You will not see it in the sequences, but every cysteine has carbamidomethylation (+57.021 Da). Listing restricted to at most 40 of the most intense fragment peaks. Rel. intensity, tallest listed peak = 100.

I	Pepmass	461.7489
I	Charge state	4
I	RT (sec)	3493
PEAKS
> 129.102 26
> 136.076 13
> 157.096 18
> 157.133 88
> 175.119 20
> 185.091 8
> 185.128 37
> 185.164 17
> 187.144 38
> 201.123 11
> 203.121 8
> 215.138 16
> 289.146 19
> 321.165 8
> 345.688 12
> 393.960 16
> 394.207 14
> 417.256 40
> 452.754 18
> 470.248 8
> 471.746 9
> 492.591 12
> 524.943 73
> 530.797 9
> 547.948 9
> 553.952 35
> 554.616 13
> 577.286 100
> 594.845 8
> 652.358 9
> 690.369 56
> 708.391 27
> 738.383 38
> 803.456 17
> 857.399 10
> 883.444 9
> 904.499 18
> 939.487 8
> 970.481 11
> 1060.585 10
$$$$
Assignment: ALSPGDDKGVTLLCGGKR (0.99)
Monoisotopic mass: 1842.9622 Da
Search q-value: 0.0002
Protein match: Dissimilatory-type sulfite reductase subunit alpha (dsrA, A0A9E4T8D3)
Position in protein: 221-238
Precursor neutral mass: 1842.966 Da
Peak annotations: 129.102 -> internal GV-CO | 157.096 -> internal GV | 157.133 -> a2 | 175.119 -> y1 | 185.091 -> internal SP | 185.128 -> b2 | 187.144 -> internal TL-CO | 201.123 -> internal LS | 215.138 -> internal TL | 289.146 -> y5++ | 345.688 -> y6++ | 393.960 -> y15++++ | 394.207 -> y15++++ iso1 | 417.256 -> y4 | 452.754 -> y8++ | 492.591 -> y14+++ | 524.943 -> y15+++ | 530.797 -> y10++ | 553.952 -> y16+++ | 577.286 -> y5 | 594.845 -> y11++ | 652.358 -> y12++ | 690.369 -> y6 | 738.383 -> y14++ | 803.456 -> y7 | 904.499 -> y8 | 1060.585 -> y10

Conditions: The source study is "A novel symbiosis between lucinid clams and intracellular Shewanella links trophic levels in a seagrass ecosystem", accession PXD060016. The proteins underwent trypsin digestion. Spectra from Q Exactive HF, fragmentation method HCD.